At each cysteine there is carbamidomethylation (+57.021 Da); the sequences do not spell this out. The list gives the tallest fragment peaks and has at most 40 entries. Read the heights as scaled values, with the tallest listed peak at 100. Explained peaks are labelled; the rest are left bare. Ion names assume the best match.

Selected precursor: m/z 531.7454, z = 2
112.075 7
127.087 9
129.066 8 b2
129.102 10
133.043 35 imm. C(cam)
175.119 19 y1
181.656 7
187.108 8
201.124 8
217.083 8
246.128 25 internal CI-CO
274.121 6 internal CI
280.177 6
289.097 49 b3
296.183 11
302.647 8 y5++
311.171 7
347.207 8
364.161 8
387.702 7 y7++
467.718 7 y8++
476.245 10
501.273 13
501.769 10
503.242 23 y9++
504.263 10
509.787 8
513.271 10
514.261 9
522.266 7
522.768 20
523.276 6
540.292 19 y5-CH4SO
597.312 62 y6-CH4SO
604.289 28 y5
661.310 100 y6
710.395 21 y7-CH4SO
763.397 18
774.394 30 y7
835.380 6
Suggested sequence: GACIGPM(+15.99)GQR
How sure: near certain, 99%
Other possibilities: none found
Modifications: oxidation on M7
Chemical formula: C41H71N15O14S2
Calculated mass: 1061.4746 Da
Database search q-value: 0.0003
Source protein: Transcription termination/antitermination protein NusA (nusA, P9WIV3)
Stretches of unproven order: P6-Q9

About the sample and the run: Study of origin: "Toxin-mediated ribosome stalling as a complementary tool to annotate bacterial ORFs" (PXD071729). organism=Mycobacterium tuberculosis H37Rv. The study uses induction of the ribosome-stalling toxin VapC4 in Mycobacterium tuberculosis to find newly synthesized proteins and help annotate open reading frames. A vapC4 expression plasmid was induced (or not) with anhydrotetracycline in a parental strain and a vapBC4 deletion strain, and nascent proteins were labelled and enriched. Digestion: trypsin. The mass spectrometer was Orbitrap Eclipse.